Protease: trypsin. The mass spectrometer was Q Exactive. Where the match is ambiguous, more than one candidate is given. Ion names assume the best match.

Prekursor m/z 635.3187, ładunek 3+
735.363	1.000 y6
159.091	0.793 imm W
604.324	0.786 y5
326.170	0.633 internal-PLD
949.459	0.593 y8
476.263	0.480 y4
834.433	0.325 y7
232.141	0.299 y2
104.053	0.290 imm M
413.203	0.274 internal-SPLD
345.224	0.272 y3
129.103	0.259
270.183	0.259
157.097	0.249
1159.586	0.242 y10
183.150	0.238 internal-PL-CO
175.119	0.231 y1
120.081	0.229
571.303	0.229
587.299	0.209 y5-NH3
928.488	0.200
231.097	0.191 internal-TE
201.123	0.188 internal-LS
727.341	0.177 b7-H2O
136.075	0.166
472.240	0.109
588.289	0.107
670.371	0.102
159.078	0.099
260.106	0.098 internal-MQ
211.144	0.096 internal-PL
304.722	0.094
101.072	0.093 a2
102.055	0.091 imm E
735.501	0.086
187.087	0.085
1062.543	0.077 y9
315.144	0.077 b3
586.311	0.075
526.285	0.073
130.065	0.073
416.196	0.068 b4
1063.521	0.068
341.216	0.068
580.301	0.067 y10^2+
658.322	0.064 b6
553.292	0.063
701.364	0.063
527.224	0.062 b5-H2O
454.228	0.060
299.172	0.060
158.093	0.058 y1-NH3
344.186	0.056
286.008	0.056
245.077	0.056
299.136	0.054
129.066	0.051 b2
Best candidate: GAWTELSPLDVMQMLGR, firm
PTMs: none
Molecular formula: C83H134N22O25S2
Neutral mass: 1902.934 Da
Residues whose order the peaks leave open: G1-A2, E5-L6